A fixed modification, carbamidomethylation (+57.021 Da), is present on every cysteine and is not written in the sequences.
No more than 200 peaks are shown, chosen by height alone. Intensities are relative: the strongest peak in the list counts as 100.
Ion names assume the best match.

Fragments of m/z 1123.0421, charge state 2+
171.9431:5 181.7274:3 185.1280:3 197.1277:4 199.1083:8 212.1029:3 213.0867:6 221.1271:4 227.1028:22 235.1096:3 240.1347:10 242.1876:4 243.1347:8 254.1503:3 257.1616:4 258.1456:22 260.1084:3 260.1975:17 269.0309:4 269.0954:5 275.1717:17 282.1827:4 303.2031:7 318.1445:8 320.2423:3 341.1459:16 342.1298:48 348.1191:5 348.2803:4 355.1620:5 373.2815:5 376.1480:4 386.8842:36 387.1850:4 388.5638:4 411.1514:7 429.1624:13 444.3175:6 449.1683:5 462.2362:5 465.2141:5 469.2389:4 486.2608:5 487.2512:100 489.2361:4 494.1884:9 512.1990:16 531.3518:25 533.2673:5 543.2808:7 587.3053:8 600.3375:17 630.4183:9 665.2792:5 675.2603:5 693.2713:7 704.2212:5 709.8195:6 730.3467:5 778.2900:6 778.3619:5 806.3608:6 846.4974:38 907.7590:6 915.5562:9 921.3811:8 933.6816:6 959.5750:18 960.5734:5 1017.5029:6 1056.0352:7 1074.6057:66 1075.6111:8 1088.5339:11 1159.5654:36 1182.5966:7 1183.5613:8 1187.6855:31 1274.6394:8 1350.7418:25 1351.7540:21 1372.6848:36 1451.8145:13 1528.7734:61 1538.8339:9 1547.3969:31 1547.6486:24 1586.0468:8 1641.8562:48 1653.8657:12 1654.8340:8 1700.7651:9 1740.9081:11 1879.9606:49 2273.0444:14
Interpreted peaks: 260.1975 is y2+ +LK | 373.2815 is y3+ +I | 444.3175 is y4+ +A | 531.3518 is y5+ +S | 630.4183 is y6+ +V | 846.4974 is y8+ +SE | 959.5750 is y9+ +L | 1074.6057 is y10+ +D | 1187.6855 is y11+ +I | 1350.7418 is y12+ +Y | 1451.8145 is y13+ +T | 1538.8339 is y14+ +S | 1653.8657 is y15+ +D | 1879.9606 is y17+ +PE | 242.1876 is y2-H2O+ | 348.1191 is b3-H2O+ | 240.1347 is int. VSA-H2O | 258.1456 is int. VSA | 342.1298 is int. PED | 387.1850 is int. EVSA | 429.1624 is int. PEDS | 693.2713 is int. PEDSTY | 960.5734 is y9+ M+1 | 1075.6111 is y10+ M+1 | 1351.7540 is y12+ M+1
Possible peptides:
1) DSYPEDSTYIDLSEVSAILK - 99%
Modified residues: none | Calculated monoisotopic mass: 2244.0685 Da | Precursor mass error: +0.5 ppm | Intensity explained: 37% | Observed mass: 2244.070 Da

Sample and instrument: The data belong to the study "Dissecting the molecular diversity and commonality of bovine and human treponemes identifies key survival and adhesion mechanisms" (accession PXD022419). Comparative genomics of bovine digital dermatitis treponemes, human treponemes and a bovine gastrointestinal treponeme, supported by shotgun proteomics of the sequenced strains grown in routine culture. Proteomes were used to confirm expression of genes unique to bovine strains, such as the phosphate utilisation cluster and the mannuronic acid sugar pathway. Conditions of this sample: organism: Treponema phagedenis; material: cell pellet. Digested with trypsin. What were the spectra measured on? Q Exactive.